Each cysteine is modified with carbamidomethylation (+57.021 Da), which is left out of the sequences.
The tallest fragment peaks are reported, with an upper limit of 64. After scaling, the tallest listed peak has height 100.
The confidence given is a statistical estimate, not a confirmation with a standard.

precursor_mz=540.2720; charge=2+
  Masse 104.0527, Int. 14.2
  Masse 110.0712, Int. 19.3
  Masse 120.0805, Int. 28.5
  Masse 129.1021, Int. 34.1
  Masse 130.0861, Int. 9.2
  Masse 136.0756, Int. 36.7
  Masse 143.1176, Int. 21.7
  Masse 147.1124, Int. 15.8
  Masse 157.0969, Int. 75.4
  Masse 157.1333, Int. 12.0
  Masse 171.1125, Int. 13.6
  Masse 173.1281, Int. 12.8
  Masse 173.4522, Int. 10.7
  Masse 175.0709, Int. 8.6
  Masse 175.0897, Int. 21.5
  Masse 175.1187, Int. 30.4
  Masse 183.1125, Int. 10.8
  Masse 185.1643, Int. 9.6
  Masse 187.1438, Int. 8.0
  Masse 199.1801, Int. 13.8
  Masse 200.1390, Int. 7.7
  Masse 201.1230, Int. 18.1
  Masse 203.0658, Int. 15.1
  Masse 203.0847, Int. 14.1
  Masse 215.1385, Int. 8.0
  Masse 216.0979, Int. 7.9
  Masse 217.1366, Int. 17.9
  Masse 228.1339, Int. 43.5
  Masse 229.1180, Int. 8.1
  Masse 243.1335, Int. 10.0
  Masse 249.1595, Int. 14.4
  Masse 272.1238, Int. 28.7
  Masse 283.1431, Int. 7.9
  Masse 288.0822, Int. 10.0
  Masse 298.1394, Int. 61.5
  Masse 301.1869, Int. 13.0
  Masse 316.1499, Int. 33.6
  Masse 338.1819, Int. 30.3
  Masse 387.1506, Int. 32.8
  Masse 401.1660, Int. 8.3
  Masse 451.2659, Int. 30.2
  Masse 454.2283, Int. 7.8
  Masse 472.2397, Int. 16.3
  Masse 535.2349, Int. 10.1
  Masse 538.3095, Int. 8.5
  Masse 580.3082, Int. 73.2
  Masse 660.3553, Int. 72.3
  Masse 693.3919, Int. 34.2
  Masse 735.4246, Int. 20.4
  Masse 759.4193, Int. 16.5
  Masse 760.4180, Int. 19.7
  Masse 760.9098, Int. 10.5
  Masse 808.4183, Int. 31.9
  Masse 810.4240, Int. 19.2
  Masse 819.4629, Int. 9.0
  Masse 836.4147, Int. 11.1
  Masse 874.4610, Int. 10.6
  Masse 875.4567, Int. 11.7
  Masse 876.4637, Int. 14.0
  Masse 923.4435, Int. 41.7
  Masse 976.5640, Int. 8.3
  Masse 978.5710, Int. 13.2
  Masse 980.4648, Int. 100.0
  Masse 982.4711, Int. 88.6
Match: VGDDIEIYR
Probability correct: 0.99
Formula: C47H74N12O17; Calculated monoisotopic mass: 1078.5295 Da; Bond coverage: 8 of 8; Organism: Escherichia coli; Observed mass: 1078.529 Da
Fragment assignments:
* 980.4648 = y8
* 157.0969 = b2
* 580.3082 = y4
* 923.4435 = y7
* 136.0756 = imm Y
* 693.3919 = y5
* 129.1021 = a2
* 387.1506 = b4
* 808.4183 = y6
* 175.1187 = y1
* 338.1819 = y2
* 451.2659 = y3
* 272.1238 = b3
* 288.0822 = int GDD
* 401.1660 = int GDDI

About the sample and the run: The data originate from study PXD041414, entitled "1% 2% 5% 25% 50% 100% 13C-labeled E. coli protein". The sample derives from Escherichia coli. E. coli grown in M9 with 12C/13C glucose mixes; TCA-acetone protein extraction, FASP trypsin digestion; UltiMate 3000 nanoLC with Orbitrap Fusion Tribrid, data-dependent acquisition. Proteolysis was carried out with trypsin. Instrument and fragmentation method: Orbitrap Fusion, HCD.